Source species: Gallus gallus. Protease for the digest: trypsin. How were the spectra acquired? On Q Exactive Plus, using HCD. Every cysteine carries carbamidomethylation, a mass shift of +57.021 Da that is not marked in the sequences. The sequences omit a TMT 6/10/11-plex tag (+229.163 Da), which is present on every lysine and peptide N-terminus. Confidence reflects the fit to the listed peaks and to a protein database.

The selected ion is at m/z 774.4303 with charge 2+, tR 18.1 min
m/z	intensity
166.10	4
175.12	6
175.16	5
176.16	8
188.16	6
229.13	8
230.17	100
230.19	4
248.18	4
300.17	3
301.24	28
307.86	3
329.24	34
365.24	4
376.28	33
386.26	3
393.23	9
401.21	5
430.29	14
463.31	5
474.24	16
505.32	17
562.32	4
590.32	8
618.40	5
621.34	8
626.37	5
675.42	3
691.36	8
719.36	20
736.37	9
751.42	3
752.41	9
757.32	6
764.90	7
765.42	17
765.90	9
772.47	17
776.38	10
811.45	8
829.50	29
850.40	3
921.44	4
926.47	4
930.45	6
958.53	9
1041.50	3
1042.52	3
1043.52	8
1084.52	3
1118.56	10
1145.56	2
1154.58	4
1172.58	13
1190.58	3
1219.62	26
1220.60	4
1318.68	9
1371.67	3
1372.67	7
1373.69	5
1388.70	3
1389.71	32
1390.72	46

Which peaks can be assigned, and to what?
376.28 -> y1 | 505.32 -> y2 | 618.40 -> y3 | 675.42 -> y4 | 772.47 -> y5 | 829.50 -> y6 | 958.53 -> y7 | 1118.56 -> y8 | 1219.62 -> y9 | 329.24 -> b1 | 430.29 -> b2 | 590.32 -> b3 | 719.36 -> b4 | 776.38 -> b5 | 930.45 -> b7 | 1043.52 -> b8 | 1172.58 -> b9 | 1154.58 -> b9-H2O | 301.24 -> a1 | 562.32 -> a3 | 765.42 -> prec-H2O++ | 765.90 -> prec-NH3++ | 230.17 -> whole tag

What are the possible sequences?
VTCEGPGLEK (0.99)

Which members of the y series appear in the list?
y1, y2, y3, y4, y5, y6, y7, y8 and y9.

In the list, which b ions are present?
b1, b2, b3, b4, b5, b7, b8 and b9.

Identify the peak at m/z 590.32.
Identity of m/z 590.32: b3 - the first 3 residues (VTC), charge 1+.

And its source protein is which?
Filamin (Q90WF1), residues 1147 to 1156.